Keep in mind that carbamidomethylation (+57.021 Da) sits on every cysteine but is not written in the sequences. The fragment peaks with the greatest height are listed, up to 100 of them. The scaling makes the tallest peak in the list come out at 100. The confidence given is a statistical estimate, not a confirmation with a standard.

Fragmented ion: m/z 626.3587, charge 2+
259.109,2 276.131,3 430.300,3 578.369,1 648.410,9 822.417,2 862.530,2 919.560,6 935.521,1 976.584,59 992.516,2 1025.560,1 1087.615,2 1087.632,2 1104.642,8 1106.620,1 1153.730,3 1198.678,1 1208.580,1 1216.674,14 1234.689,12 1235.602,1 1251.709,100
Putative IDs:
1. FQGGK[+86.0368]AFGLLK: strong
Modified residues: hydroxyisobutyrylation on K5 | Formula: C60H94N14O15 | Mass error: +0.4 ppm | Share of listed intensity explained: 83% | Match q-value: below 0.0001 | Protein: Allograft inflammatory factor 1-like (Aif1l, Q9EQX4) | Protein's organism: Mus musculus
Marked peaks: b2-17 259.109 | b2 276.131 | y4 430.300 | y6 648.410 | b7 822.417 | y7 862.530 | y8 919.560 | y9 976.584 | b9 992.516 | b10-18 1087.615 | y10 1104.642 | prec 1251.709

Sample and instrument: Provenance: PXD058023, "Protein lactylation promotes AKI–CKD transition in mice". Species: Mus musculus. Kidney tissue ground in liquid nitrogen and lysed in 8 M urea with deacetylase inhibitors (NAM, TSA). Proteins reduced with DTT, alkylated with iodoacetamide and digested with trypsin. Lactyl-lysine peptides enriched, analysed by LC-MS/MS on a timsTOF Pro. Sample conditions: material: kidney. Protease: trypsin. Tandem mass spectra were obtained on timsTOF Pro. Charge deconvolution was applied to those fragments whose charge was readable.